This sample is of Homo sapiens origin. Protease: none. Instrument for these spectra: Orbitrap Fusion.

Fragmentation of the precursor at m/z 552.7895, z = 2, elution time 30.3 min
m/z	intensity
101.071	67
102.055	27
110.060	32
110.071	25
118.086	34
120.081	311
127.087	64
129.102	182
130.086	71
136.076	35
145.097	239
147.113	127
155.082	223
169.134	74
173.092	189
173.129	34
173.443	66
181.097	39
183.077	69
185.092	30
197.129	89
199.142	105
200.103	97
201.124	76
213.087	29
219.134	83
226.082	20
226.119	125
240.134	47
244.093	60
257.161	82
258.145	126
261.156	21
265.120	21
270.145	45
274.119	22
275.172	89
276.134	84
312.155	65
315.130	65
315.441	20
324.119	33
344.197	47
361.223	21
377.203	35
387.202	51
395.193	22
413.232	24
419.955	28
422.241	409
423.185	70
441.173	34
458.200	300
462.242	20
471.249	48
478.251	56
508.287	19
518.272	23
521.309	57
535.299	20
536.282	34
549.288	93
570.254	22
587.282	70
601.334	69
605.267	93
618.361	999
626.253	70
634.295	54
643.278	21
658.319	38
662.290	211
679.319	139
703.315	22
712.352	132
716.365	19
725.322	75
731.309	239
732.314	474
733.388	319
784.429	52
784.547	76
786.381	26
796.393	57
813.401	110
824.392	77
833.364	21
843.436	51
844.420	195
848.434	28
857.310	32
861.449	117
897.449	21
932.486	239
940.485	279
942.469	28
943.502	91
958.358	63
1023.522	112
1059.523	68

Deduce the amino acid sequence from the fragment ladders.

The precursor appears at m/z 552.7895 with charge 2+; its neutral mass is 1103.564 Da.

The y ions, taken from the C-terminus, build up from water plus a proton (19.018):
y1 147.113: +128.095 = K
y2 275.172: +128.059 = Q
y3 422.241: +147.069 = F
y4 521.309: +99.068 = V
y5 618.361: +97.052 = P
y6 733.388: +115.027 = D
y7 861.449: +128.061 = Q
y8 932.486: +71.037 = A
MH+ - last y ion: 172.09 = maybe A + T; order not shown

Combined: (172.09 Da)AQDPVFQK. These steps give only the mass of each gap.

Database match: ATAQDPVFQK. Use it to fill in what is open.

AT weighs 172.085, for the gap of 172.09.
Its calculated mass is 1103.561 Da, and the precursor gives 1103.564.

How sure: near certain
Matched peaks: 618.361 y5, 422.241 y3, 733.388 y6, 120.081 imm(F), 145.097 a2, 932.486 y8, 155.082 b2-H2O, 844.420 y7-NH3, 173.092 b2, 129.102 y1-H2O, 147.113 y1, 258.145 y2-NH3, 226.119 b3-H2O, 861.449 y7, 200.103 AQ internal, 197.129 PV internal, 275.172 y2, 276.134 FQ internal, 257.161 y2-H2O, 169.134 PV-CO internal, 130.086 y1-NH3, 601.334 y5-NH3, 101.071 imm(Q), 315.130 AQD internal, 312.155 DPV internal, 244.093 QD internal, 521.309 y4, 843.436 y7-H2O, 344.197 PVF internal, 185.092 DP-CO internal, 213.087 DP internal, 716.365 y6-NH3